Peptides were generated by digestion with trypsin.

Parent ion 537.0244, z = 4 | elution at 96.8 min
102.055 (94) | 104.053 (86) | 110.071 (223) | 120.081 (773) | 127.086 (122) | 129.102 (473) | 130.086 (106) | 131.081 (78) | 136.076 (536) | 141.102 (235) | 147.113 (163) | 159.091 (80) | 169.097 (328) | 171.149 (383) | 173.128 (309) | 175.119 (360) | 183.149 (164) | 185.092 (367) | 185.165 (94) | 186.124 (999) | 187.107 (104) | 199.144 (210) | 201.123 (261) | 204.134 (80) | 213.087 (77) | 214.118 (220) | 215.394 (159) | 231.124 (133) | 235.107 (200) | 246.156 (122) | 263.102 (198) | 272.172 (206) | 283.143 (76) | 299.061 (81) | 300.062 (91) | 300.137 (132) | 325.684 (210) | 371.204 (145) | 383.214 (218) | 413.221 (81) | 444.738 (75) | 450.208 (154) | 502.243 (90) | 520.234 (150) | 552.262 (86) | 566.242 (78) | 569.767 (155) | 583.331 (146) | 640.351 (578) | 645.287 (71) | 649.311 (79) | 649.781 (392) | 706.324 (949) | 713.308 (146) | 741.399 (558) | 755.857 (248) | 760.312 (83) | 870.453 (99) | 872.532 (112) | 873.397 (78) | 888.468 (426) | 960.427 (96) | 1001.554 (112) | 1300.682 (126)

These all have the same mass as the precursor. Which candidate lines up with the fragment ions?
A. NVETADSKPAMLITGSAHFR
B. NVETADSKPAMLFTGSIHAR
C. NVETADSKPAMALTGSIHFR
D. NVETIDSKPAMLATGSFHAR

B. In terms of matched b and y ions, the counts are 6 for A, 12 for B, 4 for C and 4 for D.

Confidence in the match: 0.99
Ions assigned:
* 186.124 = a2
* 120.081 = imm(F)
* 640.351 = y6
* 741.399 = y7
* 888.468 = y8
* 175.119 = y1
* 110.071 = imm(H)
* 214.118 = b2
* 383.214 = y3
* 583.331 = y5
* 371.204 = y7^2+
* 300.137 = PAM internal
* 1300.682 = y12
* 246.156 = y2
* 1001.554 = y9
* 870.453 = y8-H2O
* 102.055 = imm(E)
* 104.053 = imm(M)
* 413.221 = PAML internal
* 444.738 = y8^2+